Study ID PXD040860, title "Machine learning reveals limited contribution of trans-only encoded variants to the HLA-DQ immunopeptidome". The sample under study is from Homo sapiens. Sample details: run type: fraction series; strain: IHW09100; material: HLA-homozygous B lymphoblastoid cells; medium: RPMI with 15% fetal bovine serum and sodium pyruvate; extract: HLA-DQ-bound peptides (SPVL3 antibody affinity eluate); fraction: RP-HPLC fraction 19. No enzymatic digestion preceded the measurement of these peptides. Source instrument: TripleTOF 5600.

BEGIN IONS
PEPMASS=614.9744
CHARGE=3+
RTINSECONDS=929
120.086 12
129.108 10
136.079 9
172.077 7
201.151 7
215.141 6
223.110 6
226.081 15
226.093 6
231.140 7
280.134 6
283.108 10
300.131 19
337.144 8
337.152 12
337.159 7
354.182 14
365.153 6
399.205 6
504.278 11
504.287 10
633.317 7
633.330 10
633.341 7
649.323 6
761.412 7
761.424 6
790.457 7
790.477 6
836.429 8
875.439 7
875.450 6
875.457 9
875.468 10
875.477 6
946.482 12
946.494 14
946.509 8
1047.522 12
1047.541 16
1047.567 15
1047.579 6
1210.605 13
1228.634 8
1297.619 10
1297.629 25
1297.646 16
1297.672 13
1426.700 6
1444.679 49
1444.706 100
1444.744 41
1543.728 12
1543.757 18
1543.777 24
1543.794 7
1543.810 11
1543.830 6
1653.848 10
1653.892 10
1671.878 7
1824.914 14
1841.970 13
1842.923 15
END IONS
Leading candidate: GNQVFSYTANKEIRTD - firm, 99%
Mods: none | Chemical formula: C79H123N23O28 | Calculated monoisotopic mass: 1841.8908 Da | Explained intensity: 37% | Backbone bonds with an ion: 10 of 15 | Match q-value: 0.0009 | Species: Homo sapiens | Measured neutral mass: 1841.901 Da
Labelled peaks: b2 (172.077), b3-NH3 (283.108), b3 (300.131), b4 (399.205), y4 (504.278), y11^2 (649.323), y6 (761.412), y14^2 (836.429), y7 (875.457), y8 (946.494), y9 (1047.541), b11 (1210.605), y11 (1297.646), y12-H2O (1426.700), y12 (1444.706), y13 (1543.777), y14-H2O (1653.848), prec (1842.923)